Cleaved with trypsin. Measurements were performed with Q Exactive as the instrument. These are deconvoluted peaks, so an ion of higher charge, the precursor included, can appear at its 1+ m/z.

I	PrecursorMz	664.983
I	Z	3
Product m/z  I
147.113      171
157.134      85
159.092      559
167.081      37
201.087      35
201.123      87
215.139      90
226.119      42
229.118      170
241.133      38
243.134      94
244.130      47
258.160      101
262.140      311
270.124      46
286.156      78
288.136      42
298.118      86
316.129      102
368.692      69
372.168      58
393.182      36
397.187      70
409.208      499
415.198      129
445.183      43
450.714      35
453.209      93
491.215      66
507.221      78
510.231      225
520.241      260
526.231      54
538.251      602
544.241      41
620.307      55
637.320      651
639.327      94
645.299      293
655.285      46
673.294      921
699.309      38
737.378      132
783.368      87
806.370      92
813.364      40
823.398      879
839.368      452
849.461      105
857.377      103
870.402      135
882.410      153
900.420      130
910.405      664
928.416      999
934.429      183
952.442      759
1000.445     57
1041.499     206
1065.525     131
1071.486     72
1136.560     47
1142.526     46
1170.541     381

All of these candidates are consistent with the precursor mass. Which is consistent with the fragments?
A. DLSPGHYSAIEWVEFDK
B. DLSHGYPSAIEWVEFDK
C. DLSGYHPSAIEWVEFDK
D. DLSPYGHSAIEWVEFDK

Answer: B

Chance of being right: 99%
Explained peaks: 147.113 y(1), 159.092 immonium W, 201.123 a(2), 215.139 internal IE-28, 229.118 b(2), 243.134 internal IE, 244.130 y(2)-18, 258.160 internal WV-28, 262.140 y(2), 286.156 internal WV, 288.136 internal EW-28, 298.118 internal EW-18, 316.129 internal EW, 397.187 internal EWV-18, 409.208 y(3), 415.198 internal EWV, 445.183 internal SHGY, 453.209 b(4), 491.215 internal VEFD, 510.231 b(5), 520.241 y(4)-18, 538.251 y(4), 544.241 internal EWVE, 637.320 y(5), 645.299 a(6), 655.285 b(6)-18, 673.294 b(6), 806.370 y(6)-17, 823.398 y(6), 839.368 b(8)-18, 857.377 b(8), 900.420 a(9), 910.405 b(9)-18, 928.416 b(9), 934.429 y(7)-18, 952.442 y(7), 1041.499 b(10), 1065.525 y(8), 1136.560 y(9), 1170.541 b(11)